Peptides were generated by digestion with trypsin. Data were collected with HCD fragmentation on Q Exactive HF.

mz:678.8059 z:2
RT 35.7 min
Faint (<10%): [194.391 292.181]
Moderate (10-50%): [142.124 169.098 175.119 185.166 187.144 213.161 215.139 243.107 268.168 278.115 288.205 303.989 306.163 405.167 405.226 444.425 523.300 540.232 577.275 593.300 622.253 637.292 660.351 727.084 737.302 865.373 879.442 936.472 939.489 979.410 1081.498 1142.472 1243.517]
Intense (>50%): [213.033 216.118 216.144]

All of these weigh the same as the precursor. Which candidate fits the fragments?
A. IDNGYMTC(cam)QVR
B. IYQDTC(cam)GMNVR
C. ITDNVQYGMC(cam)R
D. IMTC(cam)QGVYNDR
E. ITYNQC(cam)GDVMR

E, ITYNQC(cam)GDVMR. Totals of matched b and y ions: 3 for A, 3 for B, 5 for C, 3 for D and 10 for E.

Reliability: 0.99
Ions assigned: 175.119 (y1+), 306.163 (y2+), 405.226 (y3+), 577.275 (y5+), 737.302 (y6+), 865.373 (y7+), 979.410 (y8+), 1142.472 (y9+), 1243.517 (y10+), 215.139 (b2+), 187.144 (a2+)